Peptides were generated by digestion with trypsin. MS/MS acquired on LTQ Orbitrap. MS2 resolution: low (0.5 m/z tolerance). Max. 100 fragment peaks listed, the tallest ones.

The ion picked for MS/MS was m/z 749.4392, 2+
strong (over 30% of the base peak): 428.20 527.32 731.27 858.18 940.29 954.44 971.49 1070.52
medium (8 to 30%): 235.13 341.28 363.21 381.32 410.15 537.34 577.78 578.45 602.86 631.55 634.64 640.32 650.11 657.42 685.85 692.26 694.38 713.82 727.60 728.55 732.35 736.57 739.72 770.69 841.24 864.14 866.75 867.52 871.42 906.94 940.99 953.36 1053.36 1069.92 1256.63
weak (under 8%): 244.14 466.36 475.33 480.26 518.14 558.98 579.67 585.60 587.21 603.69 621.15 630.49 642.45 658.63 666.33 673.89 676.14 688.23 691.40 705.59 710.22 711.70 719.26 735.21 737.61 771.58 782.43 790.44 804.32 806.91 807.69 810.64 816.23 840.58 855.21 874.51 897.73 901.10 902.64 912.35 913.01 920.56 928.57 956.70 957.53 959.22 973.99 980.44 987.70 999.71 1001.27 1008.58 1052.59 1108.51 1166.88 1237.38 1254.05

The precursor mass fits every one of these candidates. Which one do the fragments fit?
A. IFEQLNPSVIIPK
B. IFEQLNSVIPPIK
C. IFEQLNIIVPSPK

Answer: C
Number of matched b and y ions: 7 for A, 7 for B and 13 for C.

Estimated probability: 99%
Explained peaks:
527.32  y5
1070.52  b9
428.20  y4
971.49  b8
954.44  b8-NH3
640.32  y6
410.15  y4-H2O
867.52  y8
1052.59  b9-H2O
518.14  b4
244.14  y2